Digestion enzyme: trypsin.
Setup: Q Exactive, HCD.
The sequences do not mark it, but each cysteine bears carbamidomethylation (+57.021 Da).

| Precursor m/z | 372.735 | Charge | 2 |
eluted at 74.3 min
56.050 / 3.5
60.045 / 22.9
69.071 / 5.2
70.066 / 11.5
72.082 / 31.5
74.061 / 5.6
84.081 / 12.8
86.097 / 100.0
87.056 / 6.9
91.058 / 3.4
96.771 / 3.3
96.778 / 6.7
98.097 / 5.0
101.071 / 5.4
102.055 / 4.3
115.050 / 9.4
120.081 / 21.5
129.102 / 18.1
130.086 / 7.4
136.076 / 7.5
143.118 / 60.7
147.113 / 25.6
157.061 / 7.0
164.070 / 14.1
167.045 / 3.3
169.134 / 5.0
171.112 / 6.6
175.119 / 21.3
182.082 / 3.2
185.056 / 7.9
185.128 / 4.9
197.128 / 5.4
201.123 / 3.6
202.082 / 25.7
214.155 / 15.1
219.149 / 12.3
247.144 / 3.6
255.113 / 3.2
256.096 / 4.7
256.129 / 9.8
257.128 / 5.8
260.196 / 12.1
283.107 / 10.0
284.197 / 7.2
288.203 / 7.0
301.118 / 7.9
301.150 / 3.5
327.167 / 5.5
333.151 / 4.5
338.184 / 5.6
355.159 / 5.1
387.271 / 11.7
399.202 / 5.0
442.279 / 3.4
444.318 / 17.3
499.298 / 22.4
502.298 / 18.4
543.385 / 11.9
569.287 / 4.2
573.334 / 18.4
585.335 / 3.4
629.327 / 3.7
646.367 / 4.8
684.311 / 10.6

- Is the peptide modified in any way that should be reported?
  No.

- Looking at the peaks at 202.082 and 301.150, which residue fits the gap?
  A gap of 99.068 fits valine (V), residue mass 99.068.

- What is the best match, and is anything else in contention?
  #1 SNVALLK: highly likely

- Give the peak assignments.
  imm. L/I (86.097) | imm. V (72.082) | b(2) (202.082) | y(1) (147.113) | a(1) (60.045) | y(1)-H2O (129.102) | y(4) (444.318) | imm. K-NH3 (84.081) | y(2) (260.196) | y(5) (543.385) | b(2)-NH3 (185.056) | y(1)-NH3 (130.086) | internal VAL (284.197) | imm. N (87.056) | b(4)-NH3 (355.159) | b(3) (301.150)

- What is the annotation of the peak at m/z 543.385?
  The peak at m/z 543.385 belongs to y(5), i.e. the last 5 residues (VALLK), charge 1+.

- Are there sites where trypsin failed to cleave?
  None.

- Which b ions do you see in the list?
  b2 and b3.

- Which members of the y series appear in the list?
  y1, y2, y4 and y5.